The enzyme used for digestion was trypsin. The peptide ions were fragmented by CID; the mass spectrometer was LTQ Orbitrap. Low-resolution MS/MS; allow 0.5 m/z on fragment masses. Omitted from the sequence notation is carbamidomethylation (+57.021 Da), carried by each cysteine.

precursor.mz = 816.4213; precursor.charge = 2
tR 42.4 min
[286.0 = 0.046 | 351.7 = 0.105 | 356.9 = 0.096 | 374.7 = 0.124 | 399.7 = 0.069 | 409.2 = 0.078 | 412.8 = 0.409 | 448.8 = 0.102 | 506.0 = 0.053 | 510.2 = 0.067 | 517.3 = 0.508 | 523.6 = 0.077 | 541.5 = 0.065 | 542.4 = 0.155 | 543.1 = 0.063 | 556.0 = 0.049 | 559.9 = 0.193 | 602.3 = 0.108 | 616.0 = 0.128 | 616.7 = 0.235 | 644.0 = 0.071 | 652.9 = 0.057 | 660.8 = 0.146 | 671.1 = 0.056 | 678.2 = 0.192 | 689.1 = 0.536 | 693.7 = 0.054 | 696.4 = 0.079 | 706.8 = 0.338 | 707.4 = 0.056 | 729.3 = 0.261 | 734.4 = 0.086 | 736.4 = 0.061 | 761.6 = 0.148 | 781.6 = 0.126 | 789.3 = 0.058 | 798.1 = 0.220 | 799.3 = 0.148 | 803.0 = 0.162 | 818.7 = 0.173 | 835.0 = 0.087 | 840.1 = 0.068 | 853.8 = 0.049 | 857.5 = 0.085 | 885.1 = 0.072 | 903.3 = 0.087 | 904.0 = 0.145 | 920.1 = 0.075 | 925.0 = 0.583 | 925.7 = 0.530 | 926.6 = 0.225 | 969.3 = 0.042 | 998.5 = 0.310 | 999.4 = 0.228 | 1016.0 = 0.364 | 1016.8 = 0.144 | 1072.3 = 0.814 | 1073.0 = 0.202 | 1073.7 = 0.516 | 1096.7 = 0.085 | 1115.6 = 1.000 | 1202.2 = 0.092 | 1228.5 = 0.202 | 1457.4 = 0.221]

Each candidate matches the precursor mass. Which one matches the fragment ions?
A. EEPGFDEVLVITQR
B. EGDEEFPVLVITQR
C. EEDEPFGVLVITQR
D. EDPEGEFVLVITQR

B, that is, EGDEEFPVLVITQR. Tally of matched b and y ions: 11 for A, 13 for B, 9 for C and 8 for D.

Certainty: near certain, 99%
Fragment assignments: 286.0 = y2-NH3 | 517.3 = y4 | 543.1 = b5-NH3 | 559.9 = b5 | 689.1 = b6-H2O | 729.3 = y6 | 885.1 = b8-H2O | 903.3 = b8 | 925.7 = y8 | 926.6 = y8 iso1 | 1072.3 = y9 | 1115.6 = b10 | 1228.5 = b11 | 1457.4 = b13